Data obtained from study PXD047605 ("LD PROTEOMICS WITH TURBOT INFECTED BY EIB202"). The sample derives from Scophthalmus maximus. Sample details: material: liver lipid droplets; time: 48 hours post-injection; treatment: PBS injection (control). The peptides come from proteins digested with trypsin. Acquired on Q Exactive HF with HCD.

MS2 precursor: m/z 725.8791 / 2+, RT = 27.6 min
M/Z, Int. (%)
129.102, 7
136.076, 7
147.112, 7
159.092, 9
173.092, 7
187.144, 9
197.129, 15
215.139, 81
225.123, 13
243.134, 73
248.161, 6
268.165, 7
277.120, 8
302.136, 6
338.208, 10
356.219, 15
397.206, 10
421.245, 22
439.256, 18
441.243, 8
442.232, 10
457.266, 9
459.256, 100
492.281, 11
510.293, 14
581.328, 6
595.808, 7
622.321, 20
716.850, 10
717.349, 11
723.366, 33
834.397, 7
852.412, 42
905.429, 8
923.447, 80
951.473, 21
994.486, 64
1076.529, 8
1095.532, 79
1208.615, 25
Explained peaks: y1 at 147.112, y2 at 248.161, y4 at 459.256, y5 at 622.321, y6 at 723.366, y7 at 852.412, y8 at 923.447, y9 at 994.486, y10 at 1095.532, y11 at 1208.615, b2 at 243.134, b3 at 356.219, b4 at 457.266, y1-H2O at 129.102, y4-H2O at 441.243, y4-NH3 at 442.232, y7-H2O at 834.397, y8-H2O at 905.429, y11-H2O²⁺ at 595.808, b2-H2O at 225.123, b3-H2O at 338.208, b4-H2O at 439.256, b5-H2O at 510.293, b6-H2O at 581.328, a2 at 215.139, int. TA at 173.092, int. AET at 302.136, imm(Y) at 136.076
First choice: ELLTAAETYPNTK
Match confidence: high
Explained intensity: 84%; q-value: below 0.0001; Neutral mass: 1449.744 Da; Order not shown by the fragments: E1-L2, P10-N11